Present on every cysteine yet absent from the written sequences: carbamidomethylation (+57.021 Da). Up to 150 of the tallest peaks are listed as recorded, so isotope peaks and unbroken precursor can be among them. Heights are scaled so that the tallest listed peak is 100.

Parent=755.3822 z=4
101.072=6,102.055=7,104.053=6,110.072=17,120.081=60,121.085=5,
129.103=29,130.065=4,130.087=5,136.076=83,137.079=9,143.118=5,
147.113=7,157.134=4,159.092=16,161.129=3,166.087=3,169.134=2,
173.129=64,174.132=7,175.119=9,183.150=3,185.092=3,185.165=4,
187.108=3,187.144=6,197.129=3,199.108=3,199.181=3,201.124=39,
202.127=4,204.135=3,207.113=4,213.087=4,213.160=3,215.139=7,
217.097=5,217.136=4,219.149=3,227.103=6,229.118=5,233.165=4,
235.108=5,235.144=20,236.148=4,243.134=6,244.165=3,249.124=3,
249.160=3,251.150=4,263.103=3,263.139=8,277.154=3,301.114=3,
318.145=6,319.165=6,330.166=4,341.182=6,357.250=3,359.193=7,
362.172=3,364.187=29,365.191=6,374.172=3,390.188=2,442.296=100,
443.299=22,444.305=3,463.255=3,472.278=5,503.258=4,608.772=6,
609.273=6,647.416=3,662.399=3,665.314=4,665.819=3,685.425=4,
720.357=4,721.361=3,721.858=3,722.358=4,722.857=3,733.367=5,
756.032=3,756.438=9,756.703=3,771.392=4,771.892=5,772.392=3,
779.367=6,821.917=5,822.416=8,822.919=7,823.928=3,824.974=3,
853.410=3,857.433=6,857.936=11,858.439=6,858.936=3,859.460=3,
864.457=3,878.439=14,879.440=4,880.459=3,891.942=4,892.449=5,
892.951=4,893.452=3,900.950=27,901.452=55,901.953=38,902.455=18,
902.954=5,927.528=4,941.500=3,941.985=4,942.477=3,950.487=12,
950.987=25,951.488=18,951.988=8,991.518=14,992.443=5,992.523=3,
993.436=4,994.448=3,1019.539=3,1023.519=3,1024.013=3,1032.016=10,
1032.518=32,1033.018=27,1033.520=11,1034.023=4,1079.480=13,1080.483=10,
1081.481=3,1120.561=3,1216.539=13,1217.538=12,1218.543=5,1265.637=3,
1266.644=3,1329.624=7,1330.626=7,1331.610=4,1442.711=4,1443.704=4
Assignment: [+43.0058]-AEDLVGKSLYVSATVILHSGSDMVQAER
Reliability: 0.90
Competing matches: none found
Modified residues: carbamylation on the N-terminus | Elemental formula: C129H212N36O45S | Precursor error: -4.3 ppm | Bonds covered: 14 of 27 | Protein match: Complement C3 (C3, P01024) | Neutral mass: 3017.500 Da | Stretches of unproven order: A1-L9, G20-D22, M23-V24, Q25-E27
What each peak is: 175.119 is y1+ +R | 503.258 is y4+ +QAE | 733.367 is y6+ +MV | 992.443 is y9+ +GSD | 1079.480 is y10+ +S | 1216.539 is y11+ +H | 608.772 is y11++ | 1329.624 is y12+ +L | 665.314 is y12++ | 1442.711 is y13+ +I | 721.858 is y13++ | 771.392 is y14++ +V | 821.917 is y15++ +T | 857.433 is y16++ +A | 900.950 is y17++ +S | 950.487 is y18++ +V | 1032.016 is y19++ +Y | 891.942 is y17-H2O++ | 359.193 is internal VSAT | 364.187 is internal SLY | 463.255 is internal SLYV | 101.072 is imm Q | 102.055 is imm E | 104.053 is imm M | 110.072 is imm H | 136.076 is imm Y | 137.079 is imm Y isotope | 365.191 is internal SLY isotope | 609.273 is y11++ isotope | 665.819 is y12++ isotope | 722.358 is y13++ isotope | 722.857 is y13++ 2nd isotope | 771.892 is y14++ isotope | 772.392 is y14++ 2nd isotope | 822.416 is y15++ isotope | 822.919 is y15++ 2nd isotope | 857.936 is y16++ isotope | 858.439 is y16++ 2nd isotope | 858.936 is y16++ 3rd isotope | 892.449 is y17-H2O++ isotope | 892.951 is y17-H2O++ 2nd isotope | 893.452 is y17-H2O++ 3rd isotope | 901.452 is y17++ isotope | 901.953 is y17++ 2nd isotope | 902.455 is y17++ 3rd isotope | 950.987 is y18++ isotope | 951.488 is y18++ 2nd isotope | 951.988 is y18++ 3rd isotope | 1080.483 is y10+ isotope | 1081.481 is y10+ 2nd isotope | 1217.538 is y11+ isotope | 1218.543 is y11+ 2nd isotope | 1330.626 is y12+ isotope | 1443.704 is y13+ isotope

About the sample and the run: Origin (species): Homo sapiens. Experimental condition: material: blood plasma. Proteolysis: trypsin. The fragmentation method was HCD.